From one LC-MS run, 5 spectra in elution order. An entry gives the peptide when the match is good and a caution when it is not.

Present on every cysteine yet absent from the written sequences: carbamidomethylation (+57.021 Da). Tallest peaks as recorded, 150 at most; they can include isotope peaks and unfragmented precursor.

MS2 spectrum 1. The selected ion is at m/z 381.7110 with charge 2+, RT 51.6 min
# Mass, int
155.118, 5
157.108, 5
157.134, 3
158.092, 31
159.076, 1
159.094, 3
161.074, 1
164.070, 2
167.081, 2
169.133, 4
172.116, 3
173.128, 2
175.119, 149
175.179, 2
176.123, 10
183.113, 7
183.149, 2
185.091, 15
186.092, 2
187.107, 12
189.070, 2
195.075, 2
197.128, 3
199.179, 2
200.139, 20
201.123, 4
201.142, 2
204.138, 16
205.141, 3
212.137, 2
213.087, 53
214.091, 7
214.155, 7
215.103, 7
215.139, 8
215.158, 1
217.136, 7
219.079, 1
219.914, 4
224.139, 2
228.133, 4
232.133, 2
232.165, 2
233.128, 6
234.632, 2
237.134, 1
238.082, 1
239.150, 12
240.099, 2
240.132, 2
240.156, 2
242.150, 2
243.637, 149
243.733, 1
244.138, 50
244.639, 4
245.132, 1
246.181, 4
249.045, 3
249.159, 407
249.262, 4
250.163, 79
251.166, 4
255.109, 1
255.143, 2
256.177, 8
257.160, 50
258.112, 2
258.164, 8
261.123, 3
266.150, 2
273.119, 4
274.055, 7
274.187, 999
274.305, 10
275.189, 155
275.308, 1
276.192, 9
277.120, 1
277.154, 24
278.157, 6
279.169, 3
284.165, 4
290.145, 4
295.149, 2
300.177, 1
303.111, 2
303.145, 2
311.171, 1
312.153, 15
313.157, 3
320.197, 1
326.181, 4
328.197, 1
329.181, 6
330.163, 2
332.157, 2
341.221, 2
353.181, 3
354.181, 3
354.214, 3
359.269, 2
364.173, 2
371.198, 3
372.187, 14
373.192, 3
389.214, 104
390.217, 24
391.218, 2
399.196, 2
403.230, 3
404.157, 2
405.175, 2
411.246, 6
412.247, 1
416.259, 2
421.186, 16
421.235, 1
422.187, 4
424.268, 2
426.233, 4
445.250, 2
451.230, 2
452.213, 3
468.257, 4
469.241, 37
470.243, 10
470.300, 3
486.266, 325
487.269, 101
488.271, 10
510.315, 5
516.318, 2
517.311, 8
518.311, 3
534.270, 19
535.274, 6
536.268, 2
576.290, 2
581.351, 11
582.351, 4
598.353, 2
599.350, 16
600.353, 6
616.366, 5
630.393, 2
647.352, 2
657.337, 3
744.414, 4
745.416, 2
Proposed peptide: not identified

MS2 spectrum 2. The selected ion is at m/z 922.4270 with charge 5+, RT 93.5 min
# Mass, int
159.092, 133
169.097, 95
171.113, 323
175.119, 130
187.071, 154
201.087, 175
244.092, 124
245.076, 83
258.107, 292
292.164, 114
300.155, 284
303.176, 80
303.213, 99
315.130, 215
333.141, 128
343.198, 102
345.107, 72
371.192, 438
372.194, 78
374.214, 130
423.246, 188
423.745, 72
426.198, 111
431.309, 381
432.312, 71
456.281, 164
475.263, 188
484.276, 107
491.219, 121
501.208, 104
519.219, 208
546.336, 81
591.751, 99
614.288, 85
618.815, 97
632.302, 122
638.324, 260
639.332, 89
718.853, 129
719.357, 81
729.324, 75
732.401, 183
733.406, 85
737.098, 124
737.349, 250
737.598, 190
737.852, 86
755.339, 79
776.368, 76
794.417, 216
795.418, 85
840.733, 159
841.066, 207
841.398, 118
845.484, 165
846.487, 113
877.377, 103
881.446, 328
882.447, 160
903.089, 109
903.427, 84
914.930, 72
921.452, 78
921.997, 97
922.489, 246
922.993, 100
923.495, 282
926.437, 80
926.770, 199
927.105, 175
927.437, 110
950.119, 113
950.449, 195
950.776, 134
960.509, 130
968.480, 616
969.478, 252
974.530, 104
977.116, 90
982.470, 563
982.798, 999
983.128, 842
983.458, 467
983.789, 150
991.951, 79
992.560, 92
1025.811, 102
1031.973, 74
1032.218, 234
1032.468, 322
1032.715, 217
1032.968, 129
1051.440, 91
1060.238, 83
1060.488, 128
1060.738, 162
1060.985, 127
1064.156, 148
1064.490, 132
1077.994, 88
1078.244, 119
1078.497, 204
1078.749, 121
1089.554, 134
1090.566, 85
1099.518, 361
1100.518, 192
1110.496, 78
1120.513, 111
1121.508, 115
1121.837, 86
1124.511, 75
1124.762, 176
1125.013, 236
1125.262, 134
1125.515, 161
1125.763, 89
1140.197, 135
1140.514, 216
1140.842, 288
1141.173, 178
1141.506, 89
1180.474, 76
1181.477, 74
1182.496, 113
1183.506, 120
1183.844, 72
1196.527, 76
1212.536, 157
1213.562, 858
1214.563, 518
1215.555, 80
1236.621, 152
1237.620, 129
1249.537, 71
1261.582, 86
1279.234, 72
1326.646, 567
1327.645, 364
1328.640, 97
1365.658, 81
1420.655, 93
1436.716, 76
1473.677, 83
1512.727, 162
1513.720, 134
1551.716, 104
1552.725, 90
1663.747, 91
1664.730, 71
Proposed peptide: unidentified

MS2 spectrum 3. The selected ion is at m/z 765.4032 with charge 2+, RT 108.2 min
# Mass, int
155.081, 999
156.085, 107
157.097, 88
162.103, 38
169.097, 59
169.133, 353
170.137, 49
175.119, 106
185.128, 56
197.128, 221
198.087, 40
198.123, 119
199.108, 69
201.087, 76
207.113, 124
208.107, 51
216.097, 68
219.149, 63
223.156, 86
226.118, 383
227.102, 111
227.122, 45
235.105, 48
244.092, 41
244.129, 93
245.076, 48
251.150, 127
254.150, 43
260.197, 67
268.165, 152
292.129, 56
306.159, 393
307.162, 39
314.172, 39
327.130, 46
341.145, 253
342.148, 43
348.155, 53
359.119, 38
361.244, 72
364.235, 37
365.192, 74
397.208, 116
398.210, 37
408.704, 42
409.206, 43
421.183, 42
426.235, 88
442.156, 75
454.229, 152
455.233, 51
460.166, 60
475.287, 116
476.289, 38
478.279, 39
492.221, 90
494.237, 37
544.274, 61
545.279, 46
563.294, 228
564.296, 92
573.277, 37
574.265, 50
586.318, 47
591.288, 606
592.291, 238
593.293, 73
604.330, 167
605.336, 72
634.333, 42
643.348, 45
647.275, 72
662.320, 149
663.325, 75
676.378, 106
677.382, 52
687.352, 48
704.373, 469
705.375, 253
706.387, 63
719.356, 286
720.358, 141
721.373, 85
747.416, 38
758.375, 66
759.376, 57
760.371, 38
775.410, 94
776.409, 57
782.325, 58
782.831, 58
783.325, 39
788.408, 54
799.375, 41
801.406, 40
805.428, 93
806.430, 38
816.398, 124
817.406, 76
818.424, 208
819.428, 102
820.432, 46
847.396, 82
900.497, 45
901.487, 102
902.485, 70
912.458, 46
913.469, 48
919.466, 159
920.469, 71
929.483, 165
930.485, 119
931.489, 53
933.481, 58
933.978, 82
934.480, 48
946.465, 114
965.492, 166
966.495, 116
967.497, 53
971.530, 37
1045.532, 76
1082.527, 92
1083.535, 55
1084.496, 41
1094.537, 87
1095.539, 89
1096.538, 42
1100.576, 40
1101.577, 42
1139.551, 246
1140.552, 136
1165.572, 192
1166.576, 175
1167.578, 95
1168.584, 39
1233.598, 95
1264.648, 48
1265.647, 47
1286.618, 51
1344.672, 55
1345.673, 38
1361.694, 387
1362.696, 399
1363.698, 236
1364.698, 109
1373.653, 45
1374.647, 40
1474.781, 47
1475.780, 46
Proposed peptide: unidentified
Seems to contain ions of: GPAPENLHIPVAEFVDENTIK (3+, m/z 764.06): b2 155.081, b3 226.118, y2 260.197, y3 361.244, y4 475.287, y5 604.330, y6 719.356, b8 816.398, y7 818.424, b9 929.483, y8 965.492, y9 1094.537, y10 1165.572, y11 1264.648, y12 1361.694, y13 1474.781

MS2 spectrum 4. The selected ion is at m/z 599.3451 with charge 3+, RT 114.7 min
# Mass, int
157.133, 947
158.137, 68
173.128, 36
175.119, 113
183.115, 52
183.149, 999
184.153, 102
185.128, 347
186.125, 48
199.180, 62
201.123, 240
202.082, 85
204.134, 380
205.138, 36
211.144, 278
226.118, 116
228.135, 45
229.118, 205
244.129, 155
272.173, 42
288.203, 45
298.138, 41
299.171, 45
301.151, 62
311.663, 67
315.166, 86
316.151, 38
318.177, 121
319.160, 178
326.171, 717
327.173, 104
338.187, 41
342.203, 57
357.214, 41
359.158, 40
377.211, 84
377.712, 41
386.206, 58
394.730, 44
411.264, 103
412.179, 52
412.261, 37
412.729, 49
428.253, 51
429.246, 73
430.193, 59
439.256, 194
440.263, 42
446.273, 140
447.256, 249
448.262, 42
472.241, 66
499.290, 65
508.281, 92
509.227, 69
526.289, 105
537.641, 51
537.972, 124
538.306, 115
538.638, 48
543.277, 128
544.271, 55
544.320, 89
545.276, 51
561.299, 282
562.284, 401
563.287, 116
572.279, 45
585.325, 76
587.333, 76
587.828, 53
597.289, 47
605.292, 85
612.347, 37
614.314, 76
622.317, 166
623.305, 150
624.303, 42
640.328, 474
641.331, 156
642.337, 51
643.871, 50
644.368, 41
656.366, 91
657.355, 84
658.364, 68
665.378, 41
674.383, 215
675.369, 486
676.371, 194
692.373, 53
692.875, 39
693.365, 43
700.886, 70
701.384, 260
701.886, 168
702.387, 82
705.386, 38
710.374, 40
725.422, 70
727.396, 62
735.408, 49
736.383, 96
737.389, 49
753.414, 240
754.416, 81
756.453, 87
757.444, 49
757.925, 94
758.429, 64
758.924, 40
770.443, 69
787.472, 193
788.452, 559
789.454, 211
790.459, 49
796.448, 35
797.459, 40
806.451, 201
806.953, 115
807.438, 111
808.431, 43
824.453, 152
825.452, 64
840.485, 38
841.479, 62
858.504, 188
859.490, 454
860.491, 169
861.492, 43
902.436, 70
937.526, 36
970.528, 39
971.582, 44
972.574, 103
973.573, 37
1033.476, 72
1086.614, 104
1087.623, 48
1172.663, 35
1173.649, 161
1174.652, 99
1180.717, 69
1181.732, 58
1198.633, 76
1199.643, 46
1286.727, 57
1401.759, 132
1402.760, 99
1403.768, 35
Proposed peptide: unassigned
Seems to contain ions of: ALPIDLSNLALLDKNGK (3+, m/z 599.02): b2 185.128, y2 204.134, y3 318.177, y4 446.273, y5 561.299, y6 674.383, y7 787.472, b8 824.453, y8 858.504, y9 971.582, y11 1172.663

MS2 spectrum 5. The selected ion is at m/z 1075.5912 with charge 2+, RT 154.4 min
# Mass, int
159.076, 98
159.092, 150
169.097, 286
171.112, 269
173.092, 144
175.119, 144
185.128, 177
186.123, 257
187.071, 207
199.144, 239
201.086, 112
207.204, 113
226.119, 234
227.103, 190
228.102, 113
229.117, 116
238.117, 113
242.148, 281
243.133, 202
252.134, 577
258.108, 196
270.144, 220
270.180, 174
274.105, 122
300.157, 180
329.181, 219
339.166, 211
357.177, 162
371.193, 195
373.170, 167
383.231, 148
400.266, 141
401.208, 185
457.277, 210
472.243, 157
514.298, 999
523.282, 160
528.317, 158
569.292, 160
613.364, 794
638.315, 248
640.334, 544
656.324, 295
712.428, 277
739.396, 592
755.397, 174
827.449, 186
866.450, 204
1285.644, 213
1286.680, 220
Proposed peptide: unknown

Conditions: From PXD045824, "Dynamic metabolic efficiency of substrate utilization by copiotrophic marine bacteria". Species in the dataset: Alteromonas macleodii and Ruegeria pomeroyi DSS-3. Conditions of this sample: strain: DSS-3; material: cells; medium: glucose + acetate. The peptides result from digestion with trypsin. The peptides were measured on Orbitrap Fusion.